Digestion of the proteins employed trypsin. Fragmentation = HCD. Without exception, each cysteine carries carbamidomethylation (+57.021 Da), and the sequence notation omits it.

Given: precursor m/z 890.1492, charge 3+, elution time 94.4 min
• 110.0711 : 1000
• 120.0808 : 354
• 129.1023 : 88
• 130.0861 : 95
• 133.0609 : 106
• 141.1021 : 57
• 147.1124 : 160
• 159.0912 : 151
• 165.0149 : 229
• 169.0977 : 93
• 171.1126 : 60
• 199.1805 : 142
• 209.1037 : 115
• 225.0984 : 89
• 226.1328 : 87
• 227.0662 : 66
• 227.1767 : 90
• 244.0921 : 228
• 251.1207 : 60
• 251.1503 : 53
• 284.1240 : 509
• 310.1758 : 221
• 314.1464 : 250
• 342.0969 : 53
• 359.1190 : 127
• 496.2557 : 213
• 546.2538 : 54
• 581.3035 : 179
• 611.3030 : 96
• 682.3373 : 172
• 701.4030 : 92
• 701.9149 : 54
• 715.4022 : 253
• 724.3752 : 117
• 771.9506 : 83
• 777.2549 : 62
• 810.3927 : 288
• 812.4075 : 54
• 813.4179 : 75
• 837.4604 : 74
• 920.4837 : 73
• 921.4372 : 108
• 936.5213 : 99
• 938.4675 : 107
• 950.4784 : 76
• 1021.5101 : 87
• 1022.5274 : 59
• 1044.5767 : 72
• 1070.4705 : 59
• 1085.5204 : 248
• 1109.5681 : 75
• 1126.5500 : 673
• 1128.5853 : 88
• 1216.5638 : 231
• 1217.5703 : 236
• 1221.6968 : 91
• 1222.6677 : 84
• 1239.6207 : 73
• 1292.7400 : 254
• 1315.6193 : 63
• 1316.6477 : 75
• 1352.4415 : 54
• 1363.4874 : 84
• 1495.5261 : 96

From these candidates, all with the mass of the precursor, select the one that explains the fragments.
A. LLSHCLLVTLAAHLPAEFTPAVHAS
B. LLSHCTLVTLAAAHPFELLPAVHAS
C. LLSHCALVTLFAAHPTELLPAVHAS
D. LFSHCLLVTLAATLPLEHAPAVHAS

A, that is, LLSHCLLVTLAAHLPAEFTPAVHAS.

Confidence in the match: very high, 99%
Fragment ions: 110.0711 -> H immonium, 1126.5500 -> y11, 120.0808 -> F immonium, 1292.7400 -> b12, 715.4022 -> b13++, 314.1464 -> y3, 581.3035 -> y6, 199.1805 -> a2, 724.3752 -> b6, 209.1037 -> int AH, 936.5213 -> b8, 611.3030 -> b5, 169.0977 -> int PA, 1221.6968 -> b11, 227.1767 -> b2, 225.0984 -> int SH, 226.1328 -> b4++, 771.9506 -> b14++, 1109.5681 -> y21++, 837.4604 -> b7, 1239.6207 -> y12, 1044.5767 -> b19++, 171.1126 -> int AV, 141.1021 -> int PA-CO, 546.2538 -> int PAEFT, 251.1503 -> int HL